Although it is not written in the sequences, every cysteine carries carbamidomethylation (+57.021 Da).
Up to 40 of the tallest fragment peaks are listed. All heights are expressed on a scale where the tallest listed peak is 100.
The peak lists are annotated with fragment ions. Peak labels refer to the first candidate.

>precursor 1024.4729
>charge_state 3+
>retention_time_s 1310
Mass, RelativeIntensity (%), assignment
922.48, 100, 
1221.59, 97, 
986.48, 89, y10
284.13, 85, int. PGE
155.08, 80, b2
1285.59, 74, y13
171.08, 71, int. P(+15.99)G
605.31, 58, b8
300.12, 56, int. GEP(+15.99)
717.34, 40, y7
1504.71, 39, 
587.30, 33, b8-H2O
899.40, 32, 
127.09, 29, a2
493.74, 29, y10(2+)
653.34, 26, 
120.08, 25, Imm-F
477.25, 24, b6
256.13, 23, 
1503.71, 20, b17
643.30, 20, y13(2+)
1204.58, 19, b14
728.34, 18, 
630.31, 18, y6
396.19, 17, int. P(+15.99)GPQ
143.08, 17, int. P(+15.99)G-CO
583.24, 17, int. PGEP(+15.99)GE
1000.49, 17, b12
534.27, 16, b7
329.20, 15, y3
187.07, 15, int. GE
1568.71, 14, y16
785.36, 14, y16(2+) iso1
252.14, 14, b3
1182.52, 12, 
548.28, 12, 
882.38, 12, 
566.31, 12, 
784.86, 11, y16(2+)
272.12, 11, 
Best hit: GPPGPAGAP(+15.99)GPQGFQGNPGEP(+15.99)GEP(+15.99)GVSGP(+15.99)MGPR
Match probability: 0.35
Precursor neutral mass: 3070.397 Da

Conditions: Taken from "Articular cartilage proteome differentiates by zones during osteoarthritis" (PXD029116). Sampled organism(s): Homo sapiens. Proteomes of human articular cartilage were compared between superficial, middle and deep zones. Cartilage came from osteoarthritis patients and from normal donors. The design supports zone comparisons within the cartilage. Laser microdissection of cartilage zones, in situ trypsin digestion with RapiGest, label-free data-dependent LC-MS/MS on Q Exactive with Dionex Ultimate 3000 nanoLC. Conditions of this sample: material: articular cartilage; extract: middle zone. Protease: trypsin. The instrument in this experiment was Q Exactive.